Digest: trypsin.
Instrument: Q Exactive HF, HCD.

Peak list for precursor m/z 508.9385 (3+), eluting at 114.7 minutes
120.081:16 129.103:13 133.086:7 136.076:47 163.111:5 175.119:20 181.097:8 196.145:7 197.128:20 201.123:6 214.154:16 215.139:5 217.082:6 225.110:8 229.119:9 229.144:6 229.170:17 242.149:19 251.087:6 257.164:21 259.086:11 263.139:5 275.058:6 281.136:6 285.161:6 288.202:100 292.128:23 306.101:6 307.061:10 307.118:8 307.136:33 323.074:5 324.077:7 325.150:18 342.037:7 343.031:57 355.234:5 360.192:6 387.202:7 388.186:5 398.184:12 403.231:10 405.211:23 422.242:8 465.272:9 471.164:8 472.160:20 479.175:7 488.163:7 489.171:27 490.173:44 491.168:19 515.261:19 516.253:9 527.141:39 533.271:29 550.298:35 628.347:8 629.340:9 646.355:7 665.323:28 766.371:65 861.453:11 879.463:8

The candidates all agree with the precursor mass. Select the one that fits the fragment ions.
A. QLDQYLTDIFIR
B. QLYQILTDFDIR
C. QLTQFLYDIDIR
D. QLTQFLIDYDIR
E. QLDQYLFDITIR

Result: B, QLYQILTDFDIR. The b and y ion matches total 3 for A, 11 for B, 4 for C, 4 for D and 3 for E.

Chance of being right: 0.99
Ion assignments: 175.119 y1; 288.202 y2; 403.231 y3; 550.298 y4; 665.323 y5; 766.371 y6; 879.463 y7; 242.149 b2; 405.211 b3; 533.271 b4; 646.355 b5; 861.453 y7-H2O; 387.202 b3-H2O; 388.186 b3-NH3; 515.261 b4-H2O; 628.347 b5-H2O; 214.154 a2; 197.128 int. LT-H2O; 201.123 int. DI-CO; 215.139 int. LT; 217.082 int. TD; 229.119 int. DI; 292.128 int. YQ; 355.234 int. QIL; 479.175 int. TDFD; 120.081 immonium F; 136.076 immonium Y